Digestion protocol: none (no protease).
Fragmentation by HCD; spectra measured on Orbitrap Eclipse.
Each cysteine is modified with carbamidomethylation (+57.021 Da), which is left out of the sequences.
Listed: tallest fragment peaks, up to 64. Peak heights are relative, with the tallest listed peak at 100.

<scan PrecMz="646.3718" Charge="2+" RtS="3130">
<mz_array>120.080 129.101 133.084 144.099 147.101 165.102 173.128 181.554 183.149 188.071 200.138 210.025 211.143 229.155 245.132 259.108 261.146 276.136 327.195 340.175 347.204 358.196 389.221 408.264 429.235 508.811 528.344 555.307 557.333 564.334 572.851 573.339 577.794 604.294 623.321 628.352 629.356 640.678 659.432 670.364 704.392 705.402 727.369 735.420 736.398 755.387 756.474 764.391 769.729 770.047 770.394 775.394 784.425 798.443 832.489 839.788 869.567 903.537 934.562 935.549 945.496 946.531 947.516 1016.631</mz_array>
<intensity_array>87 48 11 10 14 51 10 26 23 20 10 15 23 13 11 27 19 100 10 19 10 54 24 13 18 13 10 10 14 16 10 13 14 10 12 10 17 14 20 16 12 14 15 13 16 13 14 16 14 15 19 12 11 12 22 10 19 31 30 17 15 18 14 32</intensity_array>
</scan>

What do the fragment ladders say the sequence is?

At charge 2+, a precursor m/z of 646.3718 gives a neutral mass of 1290.729 Da.

The y ladder begins at 19.018 (water plus a proton) and is read from the C-terminus:
y2 261.146: +242.128 = tentatively E + L/I, or K + N, order unknown
y3 358.196: +97.050 = P
y4 429.235: +71.039 = A
y5 557.333: +128.098 = K
y6 704.392: +147.059 = F
y7 832.489: +128.097 = K
y8 903.537: +71.048 = A
y9 1016.631: +113.094 = L/I
Intact peptide (MH+) less the final y ion: 275.11 = tentatively M(+15.99) + Q, order unknown

Take a proton (1.007) as the start and read the b series from the N-terminus:
b2 276.136: +275.129 = tentatively F + Q, or K + M(+15.99), order unknown
b3 389.221: +113.085 = L/I
b? 735.420: +346.199 = a stretch that the mass alone does not identify
b? 934.562: +199.142 = tentatively A + K, order unknown
Gap between the last b ion and the whole peptide (MH+, less water): 339.16 = a stretch that the mass alone does not identify

These steps get as far as [275.129]LAKFKAP[242.128], leaving the gaps open. Mass does not tell L from I, so L stands for either.

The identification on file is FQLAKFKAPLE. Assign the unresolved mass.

275.129 = FQ (calculated 275.127)
242.128 = LE (calculated 242.127)
Its calculated mass is 1290.734 Da, and the precursor gives 1290.729.

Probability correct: 99%
Ions assigned: b2 at 276.14, F immonium at 120.08, y3 at 358.20, y9 at 1016.63, y8 at 903.54, b8 at 934.56, b2-NH3 at 259.11, b3 at 389.22, internal PL at 211.14, internal PL-CO at 183.15, y7 at 832.49, y2 at 261.15, y4 at 429.24, b10-NH3++ at 564.33, y5 at 557.33, y9++ at 508.81, b6 at 735.42, y6 at 704.39, b10++ at 572.85